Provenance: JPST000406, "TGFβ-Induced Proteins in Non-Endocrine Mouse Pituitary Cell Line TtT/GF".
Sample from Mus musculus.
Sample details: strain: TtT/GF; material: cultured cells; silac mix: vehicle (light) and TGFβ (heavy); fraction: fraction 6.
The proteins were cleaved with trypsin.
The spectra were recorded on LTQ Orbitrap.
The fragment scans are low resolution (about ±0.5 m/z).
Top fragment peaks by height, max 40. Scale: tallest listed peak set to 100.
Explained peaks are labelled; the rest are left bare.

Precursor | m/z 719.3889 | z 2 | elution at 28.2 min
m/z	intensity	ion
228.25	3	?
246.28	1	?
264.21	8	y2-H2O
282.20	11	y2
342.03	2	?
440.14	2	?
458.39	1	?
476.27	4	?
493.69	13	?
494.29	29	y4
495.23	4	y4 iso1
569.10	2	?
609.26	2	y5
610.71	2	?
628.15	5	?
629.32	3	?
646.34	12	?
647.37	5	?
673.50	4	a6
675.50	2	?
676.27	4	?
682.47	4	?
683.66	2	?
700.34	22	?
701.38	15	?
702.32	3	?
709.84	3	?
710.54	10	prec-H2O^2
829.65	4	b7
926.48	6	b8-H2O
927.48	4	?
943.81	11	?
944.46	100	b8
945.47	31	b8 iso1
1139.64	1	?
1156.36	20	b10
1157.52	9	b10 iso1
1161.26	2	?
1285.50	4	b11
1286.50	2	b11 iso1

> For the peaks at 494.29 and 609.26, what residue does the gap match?
Gap of 114.97 observed, consistent with residue mass 115.03 for aspartate (D).

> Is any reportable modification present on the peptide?
Yes. What should be reported: a heavy SILAC label on R1 and a heavy SILAC label on K12.

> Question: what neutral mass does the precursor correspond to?
Computed: 1436.763 Da. Method: (m/z − 1.00728) × 2.

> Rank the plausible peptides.
R[+6.0201]PQVTLQDPDEK[+6.0201] (firm, 99%)

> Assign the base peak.
What appears at m/z 944.46 is b8, namely the first 8 residues (RPQVTLQD), charge 1+.

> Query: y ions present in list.
y2, y4 and y5.

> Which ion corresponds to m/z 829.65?
Ion b7 is the peak at m/z 829.65: the first 7 residues (RPQVTLQ), charge 1+.